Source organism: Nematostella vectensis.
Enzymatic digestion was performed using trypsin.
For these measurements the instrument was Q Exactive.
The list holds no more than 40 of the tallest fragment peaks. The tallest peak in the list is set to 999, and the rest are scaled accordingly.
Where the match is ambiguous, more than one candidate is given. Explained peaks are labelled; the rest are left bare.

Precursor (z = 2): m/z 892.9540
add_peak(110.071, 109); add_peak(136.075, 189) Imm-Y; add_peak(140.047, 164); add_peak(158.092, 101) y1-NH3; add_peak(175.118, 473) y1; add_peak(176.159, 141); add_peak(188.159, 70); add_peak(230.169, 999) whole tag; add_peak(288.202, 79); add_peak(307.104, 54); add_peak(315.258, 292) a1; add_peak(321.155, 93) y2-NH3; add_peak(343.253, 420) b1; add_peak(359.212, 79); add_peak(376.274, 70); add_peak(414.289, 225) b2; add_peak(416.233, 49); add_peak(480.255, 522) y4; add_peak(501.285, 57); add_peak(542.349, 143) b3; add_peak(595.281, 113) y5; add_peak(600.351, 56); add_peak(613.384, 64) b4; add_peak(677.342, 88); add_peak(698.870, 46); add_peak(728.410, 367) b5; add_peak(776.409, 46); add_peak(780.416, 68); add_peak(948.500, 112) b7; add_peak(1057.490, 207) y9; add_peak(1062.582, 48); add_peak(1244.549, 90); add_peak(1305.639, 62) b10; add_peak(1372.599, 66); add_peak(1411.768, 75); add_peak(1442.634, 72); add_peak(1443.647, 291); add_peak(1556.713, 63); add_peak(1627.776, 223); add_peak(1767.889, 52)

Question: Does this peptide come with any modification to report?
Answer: Yes, it bears a TMT 6/10/11-plex tag on the N-terminus.

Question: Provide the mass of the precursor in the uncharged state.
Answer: 1783.893 Da, obtained as 2 × (m/z − 1.00728).

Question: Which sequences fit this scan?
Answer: {"[TMT6plex]-IAQADYGLEDAAYR": "99%"}